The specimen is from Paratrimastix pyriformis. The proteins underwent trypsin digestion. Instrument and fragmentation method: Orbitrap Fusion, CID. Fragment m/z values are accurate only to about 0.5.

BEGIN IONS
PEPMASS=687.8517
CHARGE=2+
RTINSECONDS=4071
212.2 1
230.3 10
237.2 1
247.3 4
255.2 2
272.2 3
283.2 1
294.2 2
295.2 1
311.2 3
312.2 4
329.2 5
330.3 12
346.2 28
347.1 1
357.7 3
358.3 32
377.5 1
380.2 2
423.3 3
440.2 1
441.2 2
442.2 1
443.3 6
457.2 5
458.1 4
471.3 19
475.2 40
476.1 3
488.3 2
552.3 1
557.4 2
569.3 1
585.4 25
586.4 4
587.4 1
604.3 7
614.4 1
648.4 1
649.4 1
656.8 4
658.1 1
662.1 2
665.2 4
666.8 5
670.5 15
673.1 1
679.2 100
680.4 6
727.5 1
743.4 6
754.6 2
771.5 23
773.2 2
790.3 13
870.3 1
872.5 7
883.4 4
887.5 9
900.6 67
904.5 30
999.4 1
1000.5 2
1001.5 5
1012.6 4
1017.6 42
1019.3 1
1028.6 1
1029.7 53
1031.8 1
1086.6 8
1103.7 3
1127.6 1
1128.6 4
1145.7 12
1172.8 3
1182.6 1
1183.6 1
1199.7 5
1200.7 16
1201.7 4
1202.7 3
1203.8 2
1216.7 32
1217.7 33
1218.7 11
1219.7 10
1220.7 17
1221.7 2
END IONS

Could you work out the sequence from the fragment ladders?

The precursor m/z of 687.8517 at charge 2+ translates to a neutral mass of 1373.689 Da.

y ladder from the C-terminus, baseline water + proton = 19.018:
y? 346.2: +327.2 = a stretch that the mass alone does not identify
y? 475.2: +129.0 = E
y? 604.3: +129.1 = E
y? 790.3: +186.0 = W
y? 904.5: +114.2 = N
y? 1017.6: +113.1 = L/I
Remainder from the last y ion to MH+: 357.1 = Q with the terminal +229.16

b-ion ladder, read starting at the N-terminus, from a single proton (1.007):
b1 358.3: +357.3 = Q with the terminal +229.16
b2 471.3: +113.0 = L/I
b3 585.4: +114.1 = N
b4 771.5: +186.1 = W
b5 900.6: +129.1 = E
b6 1029.7: +129.1 = E
b7 1086.6: +56.9 = G
b8 1200.7: +114.1 = N
Delta (MH+ - H2O - last b): 156.0 = R

The sequence assigned to this spectrum is (+229.16)-QINWEEGNR, and its computed mass is 1373.689 Da. These steps cannot tell L from I.

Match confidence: very strong
Fragment annotation: y2-NH3+ at 272.2, y3-NH3+ at 329.2, a1+ at 330.3, y3+ at 346.2, b1+ at 358.3, a2+ at 443.3, y4-H2O+ at 457.2, b2+ at 471.3, y4+ at 475.2, y4+ isotope at 476.1, a3+ at 557.4, b3+ at 585.4, y5+ at 604.3, p-H2O++ at 679.2, a4+ at 743.4, b4+ at 771.5, y6+ at 790.3, a5+ at 872.5, b5-NH3+ at 883.4, y7-NH3+ at 887.5, b5+ at 900.6, y7+ at 904.5, a6+ at 1001.5, b6-NH3+ at 1012.6, y8+ at 1017.6, b6+ at 1029.7, b7+ at 1086.6, b8+ at 1200.7, b8+ isotope at 1201.7